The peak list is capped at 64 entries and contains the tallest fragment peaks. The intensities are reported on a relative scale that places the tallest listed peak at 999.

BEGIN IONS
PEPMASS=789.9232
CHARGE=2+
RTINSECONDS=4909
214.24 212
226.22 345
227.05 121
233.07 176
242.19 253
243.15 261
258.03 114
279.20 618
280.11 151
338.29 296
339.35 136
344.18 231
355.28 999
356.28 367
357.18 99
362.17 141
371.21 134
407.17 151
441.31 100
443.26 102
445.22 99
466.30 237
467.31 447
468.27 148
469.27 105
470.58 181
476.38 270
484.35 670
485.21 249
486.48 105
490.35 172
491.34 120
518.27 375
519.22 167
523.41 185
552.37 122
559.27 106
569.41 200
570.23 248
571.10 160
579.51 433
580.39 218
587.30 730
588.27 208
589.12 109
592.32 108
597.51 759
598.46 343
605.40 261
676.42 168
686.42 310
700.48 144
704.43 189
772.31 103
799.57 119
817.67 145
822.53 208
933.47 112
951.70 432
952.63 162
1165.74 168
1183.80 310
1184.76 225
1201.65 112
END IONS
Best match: QLLEIPQEYSVLF
Confidence in the match: secure, 99%
Other contenders: none close
PTMs: none
Molecular formula: C75H115N15O22
Calculated mass: 1577.8341 Da
Mass error: -1.4 ppm
Bond coverage: 8 of 12
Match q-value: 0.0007
Neutral mass: 1577.832 Da
Residues whose order the peaks leave open: Q1-L2, P6-Q7, Y9-S10, L12-F13
Annotation: 279.20: y2 | 242.19: b2 | 355.28: b3 | 484.35: b4 | 597.51: b5 | 822.53: b7 | 951.70: b8 | 1201.65: b10 | 338.29: b3-NH3 | 466.30: b4-H2O | 467.31: b4-NH3 | 676.42: b6-H2O | 933.47: b8-H2O | 214.24: a2 | 569.41: a5 | 468.27: b4-NH3 13C | 485.21: b4 13C | 598.46: b5 13C | 952.63: b8 13C

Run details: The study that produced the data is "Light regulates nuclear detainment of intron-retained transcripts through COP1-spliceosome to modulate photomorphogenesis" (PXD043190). The biological source of the sample is Arabidopsis thaliana. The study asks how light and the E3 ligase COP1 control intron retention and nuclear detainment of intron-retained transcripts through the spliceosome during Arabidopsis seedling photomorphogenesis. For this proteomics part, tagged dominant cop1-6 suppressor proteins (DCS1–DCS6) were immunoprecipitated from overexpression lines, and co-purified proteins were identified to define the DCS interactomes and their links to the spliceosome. Experimental condition: genotype: DCS4 overexpression (Flag tag); treatment: immunoprecipitation bait DCS4 (Flag tag). Proteins were cut into peptides with trypsin. Spectra were recorded on Orbitrap Fusion using HCD fragmentation. The fragment scans are low resolution (about ±0.5 m/z).